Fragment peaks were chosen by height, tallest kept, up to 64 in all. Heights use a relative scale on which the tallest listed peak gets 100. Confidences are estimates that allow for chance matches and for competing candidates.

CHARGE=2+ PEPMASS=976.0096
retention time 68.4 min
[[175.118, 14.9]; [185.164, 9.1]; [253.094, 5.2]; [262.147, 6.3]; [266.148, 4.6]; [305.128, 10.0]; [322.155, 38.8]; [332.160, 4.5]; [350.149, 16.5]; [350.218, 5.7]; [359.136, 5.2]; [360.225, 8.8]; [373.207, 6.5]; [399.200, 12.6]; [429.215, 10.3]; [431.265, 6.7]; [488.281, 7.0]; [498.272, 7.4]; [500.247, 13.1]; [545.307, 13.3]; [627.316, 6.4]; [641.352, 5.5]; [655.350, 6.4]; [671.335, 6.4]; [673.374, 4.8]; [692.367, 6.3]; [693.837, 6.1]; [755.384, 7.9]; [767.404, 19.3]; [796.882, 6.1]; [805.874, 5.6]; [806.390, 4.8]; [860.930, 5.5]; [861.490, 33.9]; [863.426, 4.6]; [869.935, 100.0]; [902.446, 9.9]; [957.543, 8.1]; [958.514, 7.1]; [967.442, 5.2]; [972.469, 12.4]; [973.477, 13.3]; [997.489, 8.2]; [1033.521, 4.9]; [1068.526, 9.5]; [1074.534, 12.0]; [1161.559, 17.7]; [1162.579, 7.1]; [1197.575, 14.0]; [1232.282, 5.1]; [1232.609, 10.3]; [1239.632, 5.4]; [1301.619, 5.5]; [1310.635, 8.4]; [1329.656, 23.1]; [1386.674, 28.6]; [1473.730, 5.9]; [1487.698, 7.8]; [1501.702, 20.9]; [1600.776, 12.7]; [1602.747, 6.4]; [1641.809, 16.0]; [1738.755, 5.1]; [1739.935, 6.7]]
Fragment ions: 399.200 [y3], 500.247 [y4], 767.404 [y7], 997.489 [y9], 1068.526 [y10], 1197.575 [y11], 1310.635 [y12], 1473.730 [y13], 1641.809 [y15], 869.935 [y16²⁺], 860.930 [y16-H2O²⁺], 185.164 [a2], 266.148 [int PPA], 332.160 [int PAY], 429.215 [int PPAY], 671.335 [int PPAYLE]
Possible sequences:
#1 VLPPAYLEATEPAVTHDK (confidence 0.99)
Modifications: none
Chemical formula: C89H139N21O28
Bonds covered: 10 of 17
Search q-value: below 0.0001
Order not fixed by the main ion series: V1-L2, P4-A5, T10-E11, P12-V14, H16-K18
Likely co-fragmented peptide: WYVDGPASTAFQEHVSR [z=2] - 175.118 [y1], 350.149 [b2], 627.316 [y5], 755.384 [y6], 902.446 [y7], 973.477 [y8], 1074.534 [y9], 1161.559 [y10], 1232.609 [y11], 1329.656 [y12], 1386.674 [y13], 1501.702 [y14], 1600.776 [y15]

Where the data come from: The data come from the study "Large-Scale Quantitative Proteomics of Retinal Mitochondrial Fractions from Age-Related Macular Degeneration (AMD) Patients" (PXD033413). The sample analysed here came from Homo sapiens. Sample conditions: material: retinal pigment epithelium, organelle-enriched fraction; clinical group: early AMD (Minnesota Grading System stage 2). Cleavage enzyme: trypsin. The spectra were recorded on Orbitrap Fusion Lumos.